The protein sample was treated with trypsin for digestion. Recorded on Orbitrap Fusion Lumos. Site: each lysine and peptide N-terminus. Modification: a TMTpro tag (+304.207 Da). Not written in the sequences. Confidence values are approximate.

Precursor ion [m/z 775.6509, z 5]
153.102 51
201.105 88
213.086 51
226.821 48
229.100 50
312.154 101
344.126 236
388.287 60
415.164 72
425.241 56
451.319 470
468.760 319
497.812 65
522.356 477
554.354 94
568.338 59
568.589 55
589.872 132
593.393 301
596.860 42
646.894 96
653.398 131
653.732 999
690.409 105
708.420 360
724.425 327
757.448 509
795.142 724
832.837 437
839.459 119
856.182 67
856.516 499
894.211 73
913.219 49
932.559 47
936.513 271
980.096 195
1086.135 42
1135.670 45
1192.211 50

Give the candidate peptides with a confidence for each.
KGAELANSFKPDVIIALGGGSPMDAAK (0.99)

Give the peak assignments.
int(PM-28) 201.105 | int(PD) 213.086 | int(PM) 229.100 | int(PDV) 312.154 | int(PMD) 344.126 | int(PMDA) 415.164 | int(PDVI) 425.241 | y1 451.319 | y6^2 468.760 | b4^2 497.812 | y2 522.356 | b5^2 554.354 | b6^2 589.872 | y3 593.393 | b7^2 646.894 | b10^3 653.732 | b8^2 690.409 | y4 708.420 | b12^3 724.425 | b13^3 757.448 | b14^3 795.142 | b15^3 832.837 | y5 839.459 | b16^3 856.516 | b17^3 894.211 | b18^3 913.219 | y6 936.513 | b10^2 980.096 | b12^2 1086.135 | b13^2 1135.670 | b14^2 1192.211

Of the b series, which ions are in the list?
b4, b5, b6, b7, b8, b10, b12, b13, b14, b15, b16, b17 and b18.

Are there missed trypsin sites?
The chain stayed uncut after K1, which makes 1.

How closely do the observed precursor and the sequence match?
The m/z calculates to 775.6509, so the error is 0.0 ppm.